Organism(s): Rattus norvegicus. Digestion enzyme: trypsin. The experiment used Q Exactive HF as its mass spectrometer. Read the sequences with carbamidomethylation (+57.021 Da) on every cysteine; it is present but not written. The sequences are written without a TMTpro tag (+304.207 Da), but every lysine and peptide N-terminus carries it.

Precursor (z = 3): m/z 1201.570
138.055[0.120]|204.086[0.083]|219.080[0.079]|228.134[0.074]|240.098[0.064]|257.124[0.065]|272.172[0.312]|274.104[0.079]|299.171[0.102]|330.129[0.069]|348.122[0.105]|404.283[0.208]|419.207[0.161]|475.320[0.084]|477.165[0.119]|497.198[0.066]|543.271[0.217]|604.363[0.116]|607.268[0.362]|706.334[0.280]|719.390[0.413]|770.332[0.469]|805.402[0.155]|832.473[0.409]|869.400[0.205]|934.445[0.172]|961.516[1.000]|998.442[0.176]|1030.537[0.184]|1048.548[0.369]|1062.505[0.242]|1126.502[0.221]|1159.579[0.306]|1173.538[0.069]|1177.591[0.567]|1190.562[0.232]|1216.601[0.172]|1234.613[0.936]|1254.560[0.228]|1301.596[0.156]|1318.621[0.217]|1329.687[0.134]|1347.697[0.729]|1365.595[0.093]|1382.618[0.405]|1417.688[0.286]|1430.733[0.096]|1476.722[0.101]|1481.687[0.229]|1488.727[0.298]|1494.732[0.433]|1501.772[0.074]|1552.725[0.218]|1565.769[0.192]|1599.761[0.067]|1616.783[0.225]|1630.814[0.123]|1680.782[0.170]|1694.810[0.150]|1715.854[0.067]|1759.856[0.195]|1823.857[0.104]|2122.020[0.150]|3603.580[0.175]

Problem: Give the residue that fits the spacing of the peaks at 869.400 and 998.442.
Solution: Spacing 129.042 -> glutamate (E), residue mass 129.043.

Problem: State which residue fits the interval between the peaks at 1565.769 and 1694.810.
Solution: For a gap of 129.041, the match is glutamate (E), with residue mass 129.043.

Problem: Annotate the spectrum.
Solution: b6 961.516; b9 1234.613; b10 1347.697; b8 1177.591; y6 770.332; b11 1494.732; b4 719.390; b5 832.473; y11 1382.618; b7 1048.548; y5 607.268; y2 272.172; b8-18 1159.579; y13-64 1488.727; y12-64 1417.688; y6-64 706.334; y9-64 1062.505; y10-64 1190.562; y12 1481.687; y10 1254.560; y14-64 1616.783; y9 1126.502; y13 1552.725; y5-64 543.271; y11-64 1318.621; b1 404.283; y7 869.400; b14-64 1759.856; b12 1565.769; b7-18 1030.537; y8 998.442; y8-64 934.445; b9-18 1216.601; y14 1680.782; y3 419.207; y7-64 805.402; b13 1694.810; b17 2122.020; b10-18 1329.687; b13-64 1630.814; internal M[Oxidation]AEE 477.165; b3 604.363; internal M[Oxidation]AE 348.122; b14 1823.857; internal VQA 299.171; b11-18 1476.722; b11-64 1430.733; y11-17 1365.595; b2 475.320; internal SEG 274.104; internal M[Oxidation]A 219.080; b12-64 1501.772; internal VQ 228.134; internal AEE 330.129; y15-64 1715.854; internal QQ 257.124

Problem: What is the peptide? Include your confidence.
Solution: VAEDLESEGLM[Oxidation]AEEVQAVQQQEVYGMM[Oxidation]PR [probable, 95%]

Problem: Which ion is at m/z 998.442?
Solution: m/z 998.442, ion y8, the last 8 residues (EVYGMMPR), charge 1+.